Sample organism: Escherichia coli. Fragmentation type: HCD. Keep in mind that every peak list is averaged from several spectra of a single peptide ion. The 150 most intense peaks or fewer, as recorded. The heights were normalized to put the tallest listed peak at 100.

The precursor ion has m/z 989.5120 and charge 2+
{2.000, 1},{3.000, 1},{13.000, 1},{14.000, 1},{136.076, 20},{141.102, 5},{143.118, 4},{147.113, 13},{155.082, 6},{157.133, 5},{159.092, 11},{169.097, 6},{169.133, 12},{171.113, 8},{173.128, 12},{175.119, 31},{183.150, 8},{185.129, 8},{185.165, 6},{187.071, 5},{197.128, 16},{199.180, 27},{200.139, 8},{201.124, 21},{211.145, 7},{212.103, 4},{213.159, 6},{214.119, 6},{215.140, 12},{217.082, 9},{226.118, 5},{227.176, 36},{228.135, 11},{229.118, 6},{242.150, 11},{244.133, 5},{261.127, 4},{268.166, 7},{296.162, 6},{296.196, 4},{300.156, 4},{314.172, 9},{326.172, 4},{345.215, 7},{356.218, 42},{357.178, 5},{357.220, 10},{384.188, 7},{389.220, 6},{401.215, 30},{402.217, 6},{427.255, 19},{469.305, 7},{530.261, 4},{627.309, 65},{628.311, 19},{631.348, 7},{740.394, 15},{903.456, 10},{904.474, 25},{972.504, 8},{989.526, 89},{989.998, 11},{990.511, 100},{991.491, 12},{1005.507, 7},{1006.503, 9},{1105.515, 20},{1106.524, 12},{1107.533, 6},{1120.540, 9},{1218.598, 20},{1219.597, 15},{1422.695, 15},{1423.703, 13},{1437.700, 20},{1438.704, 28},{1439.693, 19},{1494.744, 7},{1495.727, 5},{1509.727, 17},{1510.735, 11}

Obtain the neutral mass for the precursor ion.
Neutral mass: 1977.009 Da; formula: (m/z − 1.00728) × 2.

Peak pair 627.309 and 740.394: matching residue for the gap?
The spacing of 113.085 matches leucine or isoleucine (L/I), whose residue mass is 113.084.

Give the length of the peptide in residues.
Number of residues: 17.

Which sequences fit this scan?
1) ILELAG[Oxidation]FLDSYIPEPER (confidence 99%)

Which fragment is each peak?
imm(Y)	136.076
LA-CO internal	157.133
y1	175.119
IP-CO internal	183.150
LA internal	185.129
a2	199.180
LD-CO internal	201.124
IP internal	211.145
b2	227.176
LD internal	229.118
ELA-H2O internal	296.162
ELA internal	314.172
b3	356.218
b3 13C	357.220
y3-NH3	384.188
y3	401.215
y3 13C	402.217
LELA internal	427.255
b4	469.305
y4	530.261
y5	627.309
y5 13C	628.311
y6	740.394
y7	903.456
parent++	989.526
y9	1105.515
y9 13C	1106.524
y9 13C2	1107.533
y10	1218.598
y10 13C	1219.597
y12	1438.704
y12 13C	1439.693
y13	1509.727
y13 13C	1510.735